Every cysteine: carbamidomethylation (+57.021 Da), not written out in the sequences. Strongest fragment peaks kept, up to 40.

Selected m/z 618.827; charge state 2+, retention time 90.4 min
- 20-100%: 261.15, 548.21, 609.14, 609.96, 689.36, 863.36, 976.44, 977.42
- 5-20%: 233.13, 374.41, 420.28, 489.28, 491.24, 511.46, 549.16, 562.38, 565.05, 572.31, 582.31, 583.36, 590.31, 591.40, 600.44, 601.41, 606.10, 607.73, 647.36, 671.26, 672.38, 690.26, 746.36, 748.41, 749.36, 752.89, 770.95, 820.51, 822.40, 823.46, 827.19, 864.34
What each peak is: 420.28 y_4; 491.24 y_5 +A; 548.21 y_6 +G; 647.36 y_7 +V; 748.41 y_8 +T; 863.36 y_9 +D; 976.44 y_10 +L; 261.15 b_2 +LF; 489.28 b_4 +LD; 590.31 b_5 +T; 689.36 b_6 +V; 746.36 b_7 +G; 572.31 b_5-H2O; 671.26 b_6-H2O; 233.13 a_2; 609.96 p-H2O++; 549.16 y_6 iso1; 690.26 b_6 iso1; 749.36 y_8 iso1; 864.34 y_9 iso1; 977.42 y_10 iso1
Likeliest peptide: LFLDTVGADGTK
Match confidence: confident, 99%
Other contenders: none
Mods: none | Formula: C55H89N13O19 | Theoretical neutral mass: 1235.6398 Da | Intensity explained: 74% | Bond coverage: 7 of 11 | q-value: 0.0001 | Stretches of unproven order: L1-F2, D9-K12

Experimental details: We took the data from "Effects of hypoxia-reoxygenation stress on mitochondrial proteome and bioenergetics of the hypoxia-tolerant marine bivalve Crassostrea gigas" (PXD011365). The sample comes from Magallana gigas. Sample conditions: material: gill mitochondria; extract: phosphoprotein-enriched mitochondrial proteins. Enzyme: trypsin. Fragmentation | CID. Fragment m/z values are accurate only to about 0.5.